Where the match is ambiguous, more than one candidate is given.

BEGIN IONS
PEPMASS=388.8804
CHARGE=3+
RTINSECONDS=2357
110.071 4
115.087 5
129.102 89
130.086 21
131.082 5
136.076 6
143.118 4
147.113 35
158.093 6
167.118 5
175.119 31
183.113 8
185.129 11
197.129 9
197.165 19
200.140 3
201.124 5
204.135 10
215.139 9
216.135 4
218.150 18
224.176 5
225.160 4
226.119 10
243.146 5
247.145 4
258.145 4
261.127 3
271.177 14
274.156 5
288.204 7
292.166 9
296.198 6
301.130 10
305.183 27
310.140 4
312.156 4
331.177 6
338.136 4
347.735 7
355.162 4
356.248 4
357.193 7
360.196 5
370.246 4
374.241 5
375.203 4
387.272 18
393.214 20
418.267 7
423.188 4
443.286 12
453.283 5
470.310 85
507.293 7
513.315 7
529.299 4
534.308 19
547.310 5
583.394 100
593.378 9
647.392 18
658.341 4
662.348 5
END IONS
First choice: KYTPQEISAK - 99%
Modifications: none
Theoretical neutral mass: 1163.6186 Da
Mass error: +0.6 ppm
Intensity explained: 34%
Bond coverage: 7 of 9
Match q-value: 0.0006
Source protein: Chaperone protein DnaK (dnaK, Q8RH05)
Observed mass: 1163.619 Da
Order taken from the database: K1-Y2, P4-Q5
Peaks accounted for: y1-H2O 129.102, y1-NH3 130.086, immonium Y 136.076, y1 147.113, y2-H2O 200.140, y2-NH3 201.124, y2 218.150, y7^3 258.145, y5^2 274.156, b2 292.166, y3 305.183, internal PQE 355.162, b3-H2O 375.203, b3 393.214, y4 418.267, y5-H2O 529.299, y5 547.310, y6-NH3 658.341

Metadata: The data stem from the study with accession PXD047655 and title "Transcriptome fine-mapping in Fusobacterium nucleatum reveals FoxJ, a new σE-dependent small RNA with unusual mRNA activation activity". Derived from Fusobacterium nucleatum subsp. nucleatum ATCC 23726. Sample conditions: strain: ATCC 23726; material: cells; genome: NZ_CP028109.1. enzyme=trypsin. Instrument: Orbitrap Fusion (fragmentation by HCD).